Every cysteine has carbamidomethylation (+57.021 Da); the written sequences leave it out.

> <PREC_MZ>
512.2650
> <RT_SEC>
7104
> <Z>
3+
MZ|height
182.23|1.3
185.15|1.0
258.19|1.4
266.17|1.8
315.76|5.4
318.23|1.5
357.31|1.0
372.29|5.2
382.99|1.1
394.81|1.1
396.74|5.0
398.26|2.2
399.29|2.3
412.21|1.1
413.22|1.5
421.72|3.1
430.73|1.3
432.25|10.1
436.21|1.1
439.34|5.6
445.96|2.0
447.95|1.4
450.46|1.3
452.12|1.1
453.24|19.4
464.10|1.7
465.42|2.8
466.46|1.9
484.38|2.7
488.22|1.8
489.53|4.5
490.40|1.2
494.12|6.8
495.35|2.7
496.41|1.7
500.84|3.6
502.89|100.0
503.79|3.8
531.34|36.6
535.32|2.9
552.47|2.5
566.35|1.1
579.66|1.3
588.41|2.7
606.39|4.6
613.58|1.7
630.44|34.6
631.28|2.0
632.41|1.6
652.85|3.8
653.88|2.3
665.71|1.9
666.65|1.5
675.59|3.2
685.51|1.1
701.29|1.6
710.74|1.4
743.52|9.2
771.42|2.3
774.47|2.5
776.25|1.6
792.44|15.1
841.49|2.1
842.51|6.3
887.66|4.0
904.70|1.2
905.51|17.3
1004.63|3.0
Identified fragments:
| m/z | ion |
|---|---|
| 432.25 | y4 |
| 531.34 | y5 +V |
| 630.44 | y6 +V |
| 315.76 | y6^2 |
| 743.52 | y7 +L |
| 372.29 | y7^2 |
| 465.42 | y8^2 +W |
| 500.84 | y9^2 +A |
| 535.32 | b5 |
| 606.39 | b6 +A |
| 792.44 | b7 +W |
| 396.74 | b7^2 |
| 905.51 | b8 +L |
| 453.24 | b8^2 |
| 1004.63 | b9 +V |
| 502.89 | b9^2 |
| 552.47 | b10^2 +V |
| 588.41 | b6-H2O |
| 774.47 | b7-H2O |
| 631.28 | y6 M+1 |
Putative peptide: FGSGWAWLVVNNGK [high]
Mods: none
Calculated mass: 1533.7728 Da
Share of listed intensity explained: 73%
Backbone bonds with an ion: 6 of 13
Organism: Bacillus subtilis
Observed mass: 1533.773 Da

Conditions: Species of origin: Bacillus subtilis subsp. subtilis str. 168. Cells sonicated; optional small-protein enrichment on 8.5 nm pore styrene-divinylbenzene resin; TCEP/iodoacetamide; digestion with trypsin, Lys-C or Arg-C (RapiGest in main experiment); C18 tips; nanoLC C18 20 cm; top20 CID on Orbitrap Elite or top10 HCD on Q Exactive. Recorded for this sample: strain: 168 trp+; material: cells; extract: trypsin digest; method: LTQ Orbitrap Elite, CID. Proteolytic enzyme: trypsin. The fragmentation method was CID. Fragment tolerance: 0.5 m/z.